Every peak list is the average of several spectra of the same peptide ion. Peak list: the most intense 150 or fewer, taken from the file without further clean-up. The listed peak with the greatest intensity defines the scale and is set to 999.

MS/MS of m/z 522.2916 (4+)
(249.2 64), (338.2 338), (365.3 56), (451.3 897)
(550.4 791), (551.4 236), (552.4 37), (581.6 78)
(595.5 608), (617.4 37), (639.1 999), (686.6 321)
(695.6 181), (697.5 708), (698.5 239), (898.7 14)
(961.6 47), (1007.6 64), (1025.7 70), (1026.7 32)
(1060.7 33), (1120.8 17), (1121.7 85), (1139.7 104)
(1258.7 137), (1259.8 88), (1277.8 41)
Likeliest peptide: HNLLRPETVESLFVLYR
Estimated probability: 0.99
Mods: none | Elemental formula: C96H152N26O26 | Calculated monoisotopic mass: 2085.1371 Da | Backbone bonds with an ion: 9 of 16 | Order not shown by the fragments: H1-L3, L4-T8, Y16-R17
Fragment assignments: 338.2 -> y2+, 365.3 -> b3+, 451.3 -> y3+, 550.4 -> y4+, 551.4 -> y4+ 13C, 595.5 -> b10++, 617.4 -> b5-NH3+, 639.1 -> b11++, 686.6 -> b12-H2O++, 695.6 -> b12++, 697.5 -> y5+, 698.5 -> y5+ 13C, 961.6 -> b8+, 1026.7 -> y8+, 1060.7 -> b9+, 1258.7 -> b11-H2O+, 1259.8 -> b11-H2O+ 13C

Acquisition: Taxonomy: Zea mays. The fragmentation method was HCD. Fragment m/z values are accurate only to about 0.5.